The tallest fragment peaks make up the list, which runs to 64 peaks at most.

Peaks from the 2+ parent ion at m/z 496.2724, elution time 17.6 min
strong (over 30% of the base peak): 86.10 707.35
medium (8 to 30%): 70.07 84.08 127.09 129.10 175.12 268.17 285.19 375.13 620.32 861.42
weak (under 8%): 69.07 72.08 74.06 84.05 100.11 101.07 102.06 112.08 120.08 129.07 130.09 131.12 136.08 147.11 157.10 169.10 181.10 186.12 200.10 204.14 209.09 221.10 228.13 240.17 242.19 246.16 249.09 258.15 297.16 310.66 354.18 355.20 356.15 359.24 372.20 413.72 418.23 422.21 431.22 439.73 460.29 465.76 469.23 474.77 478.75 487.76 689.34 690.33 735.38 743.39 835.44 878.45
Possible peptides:
  IK(+43.01)SC(+57.02)TLAR [highly likely, 85%]
Molecular formula: C40H74N14O13S | Calculated monoisotopic mass: 990.5281 Da | Cleavages seen: 7 of 7 | Species: Homo sapiens | Precursor neutral mass: 990.530 Da | Residues whose order the peaks leave open: none
Annotation:
74.06: T immonium
86.10: L/I immonium
175.12: y1
246.16: y2
268.17: b2-NH3
285.19: b2
310.66: y5++
354.18: y6++
355.20: b3-NH3
359.24: y3
431.22: y7-NH3++
439.73: y7++
460.29: y4
487.76: parent-NH3++
620.32: y5
689.34: y6-H2O
690.33: y6-NH3
707.35: y6
861.42: y7-NH3
878.45: y7

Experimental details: The material is from Homo sapiens. Sample conditions: treatment: bait: biotinylated LINC00955 RNA probe. The digestion used trypsin. Precursors were fragmented using HCD; instrument: Q Exactive HF.